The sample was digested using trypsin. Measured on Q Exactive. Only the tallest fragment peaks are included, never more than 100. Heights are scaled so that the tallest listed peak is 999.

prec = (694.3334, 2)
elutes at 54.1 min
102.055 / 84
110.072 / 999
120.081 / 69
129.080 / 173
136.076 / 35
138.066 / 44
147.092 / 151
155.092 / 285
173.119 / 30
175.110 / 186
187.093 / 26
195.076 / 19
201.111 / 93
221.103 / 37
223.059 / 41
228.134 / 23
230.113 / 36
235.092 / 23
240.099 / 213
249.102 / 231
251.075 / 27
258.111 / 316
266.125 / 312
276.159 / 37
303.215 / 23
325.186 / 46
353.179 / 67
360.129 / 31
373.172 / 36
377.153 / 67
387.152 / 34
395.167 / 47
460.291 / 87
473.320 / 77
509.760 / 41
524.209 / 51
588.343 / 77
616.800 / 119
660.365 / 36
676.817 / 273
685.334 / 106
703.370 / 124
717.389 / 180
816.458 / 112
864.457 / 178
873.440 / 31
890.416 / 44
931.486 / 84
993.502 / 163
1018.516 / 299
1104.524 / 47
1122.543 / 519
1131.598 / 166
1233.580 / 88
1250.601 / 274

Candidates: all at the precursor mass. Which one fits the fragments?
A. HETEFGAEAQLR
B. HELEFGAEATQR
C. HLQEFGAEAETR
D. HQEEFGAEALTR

Option D: HQEEFGAEALTR.

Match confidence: very high, 99%
Marked peaks:
102.055	imm E
110.072	imm H
120.081	imm F
249.102	b2-NH3
266.125	b2
377.153	b3-H2O
387.152	internal QEE
395.167	b3
460.291	y4
524.209	b4
616.800	y11-H2O²⁺
660.365	y6
685.334	precursor-H2O²⁺
717.389	y7
864.457	y8
993.502	y9
1104.524	y10-H2O
1122.543	y10
1233.580	y11-NH3
1250.601	y11